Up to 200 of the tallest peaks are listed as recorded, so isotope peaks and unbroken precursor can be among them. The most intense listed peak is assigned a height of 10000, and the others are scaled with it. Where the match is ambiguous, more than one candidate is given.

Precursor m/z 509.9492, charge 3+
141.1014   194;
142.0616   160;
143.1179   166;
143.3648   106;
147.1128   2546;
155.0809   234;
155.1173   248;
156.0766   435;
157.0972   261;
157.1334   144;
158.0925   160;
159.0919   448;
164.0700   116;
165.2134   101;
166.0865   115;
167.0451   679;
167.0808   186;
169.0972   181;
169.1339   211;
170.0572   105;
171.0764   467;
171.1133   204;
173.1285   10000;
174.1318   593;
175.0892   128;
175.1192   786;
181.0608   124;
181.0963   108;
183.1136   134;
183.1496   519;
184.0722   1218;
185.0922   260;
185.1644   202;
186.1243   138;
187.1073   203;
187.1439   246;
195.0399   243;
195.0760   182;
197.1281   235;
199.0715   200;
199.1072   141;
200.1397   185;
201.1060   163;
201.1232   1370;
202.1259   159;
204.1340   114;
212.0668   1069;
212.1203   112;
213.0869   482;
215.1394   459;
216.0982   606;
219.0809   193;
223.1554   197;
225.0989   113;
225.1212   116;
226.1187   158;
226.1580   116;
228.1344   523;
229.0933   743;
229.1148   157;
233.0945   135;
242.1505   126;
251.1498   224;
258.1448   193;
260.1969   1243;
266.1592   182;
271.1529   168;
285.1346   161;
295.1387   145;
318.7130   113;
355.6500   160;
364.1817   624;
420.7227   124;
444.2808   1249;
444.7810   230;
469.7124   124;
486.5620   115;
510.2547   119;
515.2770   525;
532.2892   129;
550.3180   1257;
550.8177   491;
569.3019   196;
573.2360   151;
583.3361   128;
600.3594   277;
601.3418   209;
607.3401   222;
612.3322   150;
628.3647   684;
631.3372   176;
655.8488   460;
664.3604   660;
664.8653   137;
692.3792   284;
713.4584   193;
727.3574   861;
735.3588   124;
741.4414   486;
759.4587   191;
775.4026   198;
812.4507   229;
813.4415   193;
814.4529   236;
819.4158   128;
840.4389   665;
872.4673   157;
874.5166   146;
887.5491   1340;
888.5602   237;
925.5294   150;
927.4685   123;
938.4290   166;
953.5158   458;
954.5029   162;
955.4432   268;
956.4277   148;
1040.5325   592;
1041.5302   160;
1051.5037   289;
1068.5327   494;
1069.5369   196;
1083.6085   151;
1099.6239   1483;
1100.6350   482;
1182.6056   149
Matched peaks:
mz,ion
147.1128,y1
173.1285,a2
174.1318,a2 13C
183.1136,b2-H2O
185.0922,int. PD-CO
187.1439,y3++
200.1397,int. IN-CO
201.1232,b2
202.1259,b2 13C
213.0869,int. PD
228.1344,int. IN
229.0933,int. NN
242.1505,int. QI
260.1969,y2
444.2808,y7++
444.7810,y7++ 13C
515.2770,int. MRVQ
550.3180,y9++
550.8177,y9++ 13C
607.3401,y10++
655.8488,y11-NH3++
664.3604,y11++
664.8653,y11++ 13C
727.3574,int. PDMRVQ
887.5491,y7
888.5602,y7 13C
1099.6239,y9
1100.6350,y9 13C
Leading candidate: SINNPDMRVQILK
Probability correct: 99%
Modified residues: none | Molecular formula: C65H114N20O20S | Error: +1.2 ppm | Share of listed intensity explained: 54% | Backbone bonds with an ion: 7 of 12 | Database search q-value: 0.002 | From protein: ATP-citrate synthase (ACLY, A0A3Q2KUC2) | Neutral mass: 1526.826 Da | Order not shown by the fragments: S1-I2, P5-D6, M7-Q10

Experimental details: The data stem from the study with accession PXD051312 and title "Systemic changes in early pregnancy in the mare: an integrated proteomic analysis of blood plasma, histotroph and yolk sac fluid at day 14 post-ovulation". Material from Equus caballus was analysed. The proteins underwent trypsin digestion. Peptides were fragmented with HCD.